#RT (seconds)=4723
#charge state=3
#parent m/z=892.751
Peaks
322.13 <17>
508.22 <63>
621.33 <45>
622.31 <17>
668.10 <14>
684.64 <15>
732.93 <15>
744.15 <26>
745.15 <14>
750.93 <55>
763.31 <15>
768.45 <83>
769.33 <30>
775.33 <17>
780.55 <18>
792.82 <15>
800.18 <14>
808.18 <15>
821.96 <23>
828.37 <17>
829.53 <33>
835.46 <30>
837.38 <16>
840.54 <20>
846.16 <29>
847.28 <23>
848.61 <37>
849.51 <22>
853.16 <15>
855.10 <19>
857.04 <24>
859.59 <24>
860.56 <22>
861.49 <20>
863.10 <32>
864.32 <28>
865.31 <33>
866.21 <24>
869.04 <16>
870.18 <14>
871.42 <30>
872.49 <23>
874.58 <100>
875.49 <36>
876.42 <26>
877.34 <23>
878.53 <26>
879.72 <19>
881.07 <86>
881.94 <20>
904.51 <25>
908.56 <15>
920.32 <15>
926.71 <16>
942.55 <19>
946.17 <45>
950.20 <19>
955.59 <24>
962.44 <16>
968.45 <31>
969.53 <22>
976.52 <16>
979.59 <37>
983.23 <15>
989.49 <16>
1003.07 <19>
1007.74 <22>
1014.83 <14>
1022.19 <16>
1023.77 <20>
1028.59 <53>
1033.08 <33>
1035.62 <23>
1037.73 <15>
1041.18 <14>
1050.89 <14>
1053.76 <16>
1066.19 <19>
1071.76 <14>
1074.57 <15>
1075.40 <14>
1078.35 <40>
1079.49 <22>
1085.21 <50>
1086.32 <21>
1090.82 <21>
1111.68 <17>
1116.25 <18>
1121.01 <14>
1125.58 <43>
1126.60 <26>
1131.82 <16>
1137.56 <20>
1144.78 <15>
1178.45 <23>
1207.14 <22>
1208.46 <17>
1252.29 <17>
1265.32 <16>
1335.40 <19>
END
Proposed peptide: ALAFFNDEAVEQDEESLFLWM[+15.9949]R (98%)
Elemental formula: C121H174N28O39S
Theoretical neutral mass: 2675.2214 Da
Bonds covered: 8 of 21
Neutral mass: 2675.231 Da
Order taken from the database: A1-F4, F5-A9, E11-E15, S16-L17, M21-R22
Fragment ions: {"y2": 322.13, "y3": 508.22, "y4": 621.33, "y5": 768.45, "y7": 968.45, "y12++": 800.18, "y18++": 1137.56, "b9": 979.59, "b10": 1078.35, "b15++": 855.10, "b18++": 1028.59, "b19++": 1085.21, "b9-NH3": 962.44, "b17-H2O++": 946.17, "y4 isotope": 622.31, "y5 isotope": 769.33, "y7 isotope": 969.53, "b10 isotope": 1079.49}

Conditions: Digestion of the proteins employed trypsin. Mass spectrometer: LTQ Orbitrap Velos. Fragmentation method: CID. Fragments were measured at unit resolution, so match them within 0.5 m/z.